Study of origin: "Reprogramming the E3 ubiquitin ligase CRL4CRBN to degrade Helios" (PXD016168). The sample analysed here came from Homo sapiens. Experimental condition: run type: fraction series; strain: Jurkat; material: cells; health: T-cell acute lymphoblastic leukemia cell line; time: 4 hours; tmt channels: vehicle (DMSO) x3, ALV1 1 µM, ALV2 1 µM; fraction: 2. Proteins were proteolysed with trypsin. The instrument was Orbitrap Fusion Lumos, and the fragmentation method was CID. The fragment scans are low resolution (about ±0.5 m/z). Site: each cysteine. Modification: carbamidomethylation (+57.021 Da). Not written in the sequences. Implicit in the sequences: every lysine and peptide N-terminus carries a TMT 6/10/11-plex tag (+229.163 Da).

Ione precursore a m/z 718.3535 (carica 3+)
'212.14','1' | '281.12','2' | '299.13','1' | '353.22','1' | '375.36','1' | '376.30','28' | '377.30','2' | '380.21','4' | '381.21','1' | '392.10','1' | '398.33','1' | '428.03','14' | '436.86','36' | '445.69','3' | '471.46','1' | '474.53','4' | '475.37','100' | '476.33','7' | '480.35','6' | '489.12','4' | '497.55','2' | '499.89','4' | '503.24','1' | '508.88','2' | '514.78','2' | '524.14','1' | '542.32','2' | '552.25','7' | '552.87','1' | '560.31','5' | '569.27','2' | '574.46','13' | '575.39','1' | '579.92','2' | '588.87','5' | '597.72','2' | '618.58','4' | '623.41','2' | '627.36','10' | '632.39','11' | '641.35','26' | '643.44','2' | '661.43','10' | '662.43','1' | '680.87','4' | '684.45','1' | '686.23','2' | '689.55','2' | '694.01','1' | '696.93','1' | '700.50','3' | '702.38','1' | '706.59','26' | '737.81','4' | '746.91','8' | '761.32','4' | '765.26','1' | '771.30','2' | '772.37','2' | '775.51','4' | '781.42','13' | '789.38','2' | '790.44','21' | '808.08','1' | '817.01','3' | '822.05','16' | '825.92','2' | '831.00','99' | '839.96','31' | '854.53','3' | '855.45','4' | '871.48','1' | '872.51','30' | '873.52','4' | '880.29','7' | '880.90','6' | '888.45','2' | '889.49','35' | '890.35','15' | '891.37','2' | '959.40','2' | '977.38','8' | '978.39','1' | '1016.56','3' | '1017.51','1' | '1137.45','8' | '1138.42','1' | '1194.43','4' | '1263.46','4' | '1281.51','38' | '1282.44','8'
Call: TGDEEESCGSPNSVVK
Match confidence: 99%
Modified residues: only the fixed ones
Molecular formula: C82[13C]8H147N21[15N]2O35S
Precursor error: +1.3 ppm
Bonds covered: 9 of 15
Source protein: Coiled-coil domain-containing protein R3HCC1L (R3HCC1L, Q7Z5L2)
Location: 33-48
Protein's organism: Homo sapiens
Stretches of unproven order: T1-S7
Annotated peaks:
376.30: y1 +K
475.37: y2 +V
574.46: y3 +V
661.43: y4 +S
775.51: y5 +N
872.51: y6 +P
436.86: y6++
480.35: y7++ +S
1016.56: y8 +G
508.88: y8++
977.38: b7
1137.45: b8 +C
1194.43: b9 +G
597.72: b9++
1281.51: b10 +S
641.35: b10++
746.91: b12++ +PN
790.44: b13++ +S
839.96: b14++ +V
889.49: b15++ +V
854.53: y6-H2O
855.45: y6-NH3
499.89: y8-H2O++
623.41: y10-H2O++
817.01: y13-H2O++
959.40: b7-H2O
560.31: b8-H2O++
1263.46: b10-H2O
680.87: b11-H2O++
737.81: b12-H2O++
781.42: b13-H2O++
831.00: b14-H2O++
377.30: y1 isotope
476.33: y2 isotope
575.39: y3 isotope
662.43: y4 isotope
873.52: y6 isotope
978.39: b7 isotope
1017.51: y8 isotope
1138.42: b8 isotope
1282.44: b10 isotope